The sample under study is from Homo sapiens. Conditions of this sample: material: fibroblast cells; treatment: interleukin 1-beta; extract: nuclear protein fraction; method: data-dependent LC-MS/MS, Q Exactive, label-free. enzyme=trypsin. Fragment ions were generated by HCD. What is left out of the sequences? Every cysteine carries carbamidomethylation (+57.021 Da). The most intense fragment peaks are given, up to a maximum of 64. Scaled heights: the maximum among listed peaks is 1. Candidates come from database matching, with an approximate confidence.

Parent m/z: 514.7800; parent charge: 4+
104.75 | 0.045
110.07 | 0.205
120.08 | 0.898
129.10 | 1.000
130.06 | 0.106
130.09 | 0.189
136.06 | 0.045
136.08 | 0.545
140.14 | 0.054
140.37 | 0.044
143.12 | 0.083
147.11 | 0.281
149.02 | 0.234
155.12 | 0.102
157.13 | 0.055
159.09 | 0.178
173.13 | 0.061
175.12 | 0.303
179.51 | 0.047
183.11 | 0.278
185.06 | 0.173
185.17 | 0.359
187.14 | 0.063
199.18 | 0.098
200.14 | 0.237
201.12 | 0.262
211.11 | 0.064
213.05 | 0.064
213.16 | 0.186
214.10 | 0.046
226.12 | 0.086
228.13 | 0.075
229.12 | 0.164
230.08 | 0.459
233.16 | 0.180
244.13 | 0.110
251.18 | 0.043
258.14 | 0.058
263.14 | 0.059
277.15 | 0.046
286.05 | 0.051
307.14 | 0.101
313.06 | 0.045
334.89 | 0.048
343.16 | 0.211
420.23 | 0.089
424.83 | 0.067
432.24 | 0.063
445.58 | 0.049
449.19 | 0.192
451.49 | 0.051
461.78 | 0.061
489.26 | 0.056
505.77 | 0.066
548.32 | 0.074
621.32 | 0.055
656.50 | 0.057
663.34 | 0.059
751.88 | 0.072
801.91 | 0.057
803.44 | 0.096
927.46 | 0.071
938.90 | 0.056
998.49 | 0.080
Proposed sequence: LNNLVLFDKATYDKLCK as its M+1 isotope (0.75); LN[Deamidated]NLVLFDKATYDKLCK (0.05); LNN[Deamidated]LVLFDKATYDKLCK (0.05)
Protein match: Small ribosomal subunit protein eS25 (RPS25, P62851)
Position in protein: 44-60
Organism: Homo sapiens
Neutral mass: 2055.091 Da (M+1 peak)
Explained peaks for the first candidate: y(1)-H2O 129.10, immonium F 120.08, immonium Y 136.08, y(1) 147.11, a(2) 200.14, y(1)-NH3 130.09, y(2) 307.14, y(3) 420.23, y(8) 998.49, b(2) 228.13, y(4) 548.32, y(7) 927.46, b(2)-NH3 211.11, y(5) 663.34, y(10)^2 621.32